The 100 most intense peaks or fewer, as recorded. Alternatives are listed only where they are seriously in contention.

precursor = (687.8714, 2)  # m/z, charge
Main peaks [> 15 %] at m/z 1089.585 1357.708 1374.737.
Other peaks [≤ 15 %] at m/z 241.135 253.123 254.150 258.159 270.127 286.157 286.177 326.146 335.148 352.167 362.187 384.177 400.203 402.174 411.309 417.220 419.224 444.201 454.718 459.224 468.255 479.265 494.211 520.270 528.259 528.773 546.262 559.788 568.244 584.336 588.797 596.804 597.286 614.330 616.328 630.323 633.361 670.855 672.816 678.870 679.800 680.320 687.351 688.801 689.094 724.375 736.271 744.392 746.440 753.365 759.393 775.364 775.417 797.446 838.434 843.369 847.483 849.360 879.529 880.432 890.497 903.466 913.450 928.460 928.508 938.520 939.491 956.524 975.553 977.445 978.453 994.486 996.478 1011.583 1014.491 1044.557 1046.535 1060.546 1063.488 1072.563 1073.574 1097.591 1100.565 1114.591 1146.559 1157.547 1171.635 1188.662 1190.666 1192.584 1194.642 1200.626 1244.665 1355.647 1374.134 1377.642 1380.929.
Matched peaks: y4 = 419.224, y5 = 633.361, y6 = 746.440, y7 = 847.483, y8 = 975.553, y9 = 1089.585, y10 = 1188.662, b2 = 286.157, b3 = 400.203, b4 = 528.259, b7 = 956.524, b9 = 1114.591, y5-NH3 = 616.328, y8-H2O++ = 479.265, y9-NH3 = 1072.563, y10-NH3 = 1171.635, b6-H2O = 724.375, b7-H2O = 938.520, b7-NH3 = 939.491, a2 = 258.159, p-H2O++ = 678.870, p = 1374.737, y9-NH3 M+1 = 1073.574
Putative peptide: WVNQTLK[+86.0368]SANK
Certainty: fairly confident
Modified residues: hydroxyisobutyrylation on K7; Monoisotopic mass: 1373.7303 Da; Bond coverage: 8 of 10; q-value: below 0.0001; Protein's organism: Mus musculus; Residues whose order the peaks leave open: S8-A9, N10-K11

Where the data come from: Source species: Mus musculus. Sample conditions: material: kidney. The proteins were cleaved with trypsin. Note that the instrument was timsTOF Pro. Charge deconvolution was applied to those fragments whose charge was readable.